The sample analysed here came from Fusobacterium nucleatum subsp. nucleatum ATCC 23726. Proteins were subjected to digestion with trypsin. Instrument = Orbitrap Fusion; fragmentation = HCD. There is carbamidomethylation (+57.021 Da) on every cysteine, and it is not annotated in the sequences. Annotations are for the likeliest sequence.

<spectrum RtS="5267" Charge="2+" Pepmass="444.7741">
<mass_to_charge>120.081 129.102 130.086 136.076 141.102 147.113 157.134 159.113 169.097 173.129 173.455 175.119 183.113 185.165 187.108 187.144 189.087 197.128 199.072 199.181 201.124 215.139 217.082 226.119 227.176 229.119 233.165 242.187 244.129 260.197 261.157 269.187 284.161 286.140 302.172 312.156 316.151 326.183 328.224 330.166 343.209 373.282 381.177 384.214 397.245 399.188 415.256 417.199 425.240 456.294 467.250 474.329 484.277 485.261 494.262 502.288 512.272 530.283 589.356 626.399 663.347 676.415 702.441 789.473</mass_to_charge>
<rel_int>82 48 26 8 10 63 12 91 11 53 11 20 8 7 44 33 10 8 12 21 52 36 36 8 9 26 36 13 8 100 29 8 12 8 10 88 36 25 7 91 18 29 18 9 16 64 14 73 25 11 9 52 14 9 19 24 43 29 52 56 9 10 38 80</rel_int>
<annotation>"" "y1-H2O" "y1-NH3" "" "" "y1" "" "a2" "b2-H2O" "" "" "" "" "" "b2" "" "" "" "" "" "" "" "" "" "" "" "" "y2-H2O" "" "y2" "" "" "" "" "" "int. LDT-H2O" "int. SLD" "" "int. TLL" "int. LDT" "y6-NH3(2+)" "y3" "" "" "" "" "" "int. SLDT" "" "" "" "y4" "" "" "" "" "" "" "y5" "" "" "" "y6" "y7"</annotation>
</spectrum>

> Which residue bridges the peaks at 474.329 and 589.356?
They sit 115.027 apart, and that matches aspartate (D) (residue mass 115.027).

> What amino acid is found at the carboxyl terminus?
Lysine (K).

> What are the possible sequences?
VSLDTLLK (confident, 99%)

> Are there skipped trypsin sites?
None were missed.

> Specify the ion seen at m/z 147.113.
For m/z 147.113, the assignment is y1: the last residue (K), charge 1+.

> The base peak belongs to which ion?
What appears at m/z 260.197 is y2, namely the last 2 residues (LK), charge 1+.